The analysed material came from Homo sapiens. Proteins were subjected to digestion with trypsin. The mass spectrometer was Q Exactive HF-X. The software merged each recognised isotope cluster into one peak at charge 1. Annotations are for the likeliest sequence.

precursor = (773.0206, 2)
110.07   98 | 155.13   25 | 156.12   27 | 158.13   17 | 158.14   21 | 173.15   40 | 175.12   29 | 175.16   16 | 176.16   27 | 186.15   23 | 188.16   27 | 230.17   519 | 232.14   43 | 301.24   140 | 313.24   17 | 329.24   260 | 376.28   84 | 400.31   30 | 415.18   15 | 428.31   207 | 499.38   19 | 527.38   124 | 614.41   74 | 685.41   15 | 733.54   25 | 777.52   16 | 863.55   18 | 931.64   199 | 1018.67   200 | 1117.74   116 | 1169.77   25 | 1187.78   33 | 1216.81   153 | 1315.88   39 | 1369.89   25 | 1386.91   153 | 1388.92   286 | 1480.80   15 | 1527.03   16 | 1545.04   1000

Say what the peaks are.
y1 +K(tmt) (376.28), y2 +K(tmt) (733.54), y4 +PT (931.64), y5 +S (1018.67), y6 +V (1117.74), y7 +V (1216.81), b1 +(tmt)-V (329.24), b2 +V (428.31), b3 +V (527.38), b4 +S (614.41), b7 +PTK(tmt) (1169.77), a1 (301.24), a2 (400.31), a3 (499.38), precursor (1545.04), cleaved tag (230.17)

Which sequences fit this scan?
(tmt)-VVVSPTK(tmt)K(tmt) (99%)

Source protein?
Nucleolin (NCL, P19338), residues 64 to 71.